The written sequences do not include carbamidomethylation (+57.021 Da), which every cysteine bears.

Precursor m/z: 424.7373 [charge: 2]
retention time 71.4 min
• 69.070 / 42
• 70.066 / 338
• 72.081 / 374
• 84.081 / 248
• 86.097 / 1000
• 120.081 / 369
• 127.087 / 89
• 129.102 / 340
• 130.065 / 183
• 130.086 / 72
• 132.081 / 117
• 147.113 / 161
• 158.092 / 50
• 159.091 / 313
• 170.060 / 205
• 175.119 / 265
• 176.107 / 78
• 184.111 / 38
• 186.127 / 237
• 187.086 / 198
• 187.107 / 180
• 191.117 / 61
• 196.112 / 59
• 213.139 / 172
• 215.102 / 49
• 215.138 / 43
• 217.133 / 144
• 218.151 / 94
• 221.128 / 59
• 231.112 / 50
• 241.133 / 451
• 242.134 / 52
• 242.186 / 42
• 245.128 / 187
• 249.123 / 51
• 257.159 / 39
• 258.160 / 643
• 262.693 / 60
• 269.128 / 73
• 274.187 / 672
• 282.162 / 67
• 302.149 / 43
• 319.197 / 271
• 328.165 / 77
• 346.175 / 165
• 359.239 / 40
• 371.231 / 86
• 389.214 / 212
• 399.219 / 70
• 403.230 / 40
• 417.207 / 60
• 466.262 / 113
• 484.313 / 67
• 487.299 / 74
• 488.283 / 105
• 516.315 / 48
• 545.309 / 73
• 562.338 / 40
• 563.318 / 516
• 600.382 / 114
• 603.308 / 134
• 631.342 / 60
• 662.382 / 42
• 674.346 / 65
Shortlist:
1) WVPFTAK [99%]
Formula: C43H61N9O9
Protein: Dolichyl-diphosphooligosaccharide--protein glycosyltransferase 48 kDa subunit (MEDL_40754, A0A8S3T8M1)
Location: 324-330
Protein's organism: Mytilus edulis
Order taken from the database: none
Fragment matches:
a2: 258.160
y5: 563.318
V immonium: 72.081
F immonium: 120.081
y1-H2O: 129.102
P immonium: 70.066
W immonium: 159.091
y3: 319.197
K-NH3 immonium: 84.081
internal-PFT: 346.175
y1: 147.113
y4: 466.262
y2: 218.151
internal-PFT-H2O: 328.165
y5-H2O: 545.309
y1-NH3: 130.086
y5 2+: 282.162
y6: 662.382
Probably co-isolated: IKEILADVDVR, charge 3, m/z 424.25; its peaks: y1 175.119, b2 242.186, y2 274.187, b3 371.231, y3 389.214, b4 484.313, y4 488.283, y5 603.308, y6 674.346

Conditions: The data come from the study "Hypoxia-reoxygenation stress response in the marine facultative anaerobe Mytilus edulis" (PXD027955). The analysed material came from Mytilus edulis. Peptides were produced with trypsin as the protease. Acquired on Q Exactive.